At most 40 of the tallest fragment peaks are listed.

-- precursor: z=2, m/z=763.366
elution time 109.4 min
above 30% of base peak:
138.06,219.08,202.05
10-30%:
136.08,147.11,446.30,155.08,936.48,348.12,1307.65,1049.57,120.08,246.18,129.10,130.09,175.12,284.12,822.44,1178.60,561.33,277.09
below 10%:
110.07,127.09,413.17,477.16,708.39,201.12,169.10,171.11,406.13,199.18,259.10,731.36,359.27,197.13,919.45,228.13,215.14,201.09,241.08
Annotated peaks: y1 +K (147.11), y2 +V (246.18), y3 +L (359.27), y4 +S (446.30), y5 +D (561.33), y6 +F (708.39), y7 +N (822.44), y8 +N (936.48), y9 +L (1049.57), y10 +E (1178.60), y11 +E (1307.65), b2 +AM(+15.99) (219.08), b3 +E (348.12), b4 +E (477.16), y1-H2O (129.10), y1-NH3 (130.09), y8-NH3 (919.45), b2-CH4SO (155.08), b3-CH4SO (284.12), b4-CH4SO (413.17), prec-CH4SO^2+ (731.36), SL internal (201.12), LN internal (228.13), M(+15.99)E internal (277.09), M(+15.99)EE internal (406.13), imm. F (120.08)
Proposed sequence: AM(+15.99)EELNNFDSLVK
ID confidence: 99%
Monoisotopic mass: 1524.7130 Da; Share of listed intensity explained: 60%; Bonds covered: 11 of 12; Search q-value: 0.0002; Source protein: Mannosyl-oligosaccharide glucosidase (mogs-1, Q19426); Organism: Caenorhabditis elegans; Residues whose order the peaks leave open: A1-M2

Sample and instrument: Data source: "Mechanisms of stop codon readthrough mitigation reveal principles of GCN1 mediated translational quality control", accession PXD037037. Species in the dataset: Caenorhabditis elegans and Homo sapiens. Peptides were generated by digestion with trypsin. Instrument: Q Exactive HF (fragmentation by HCD).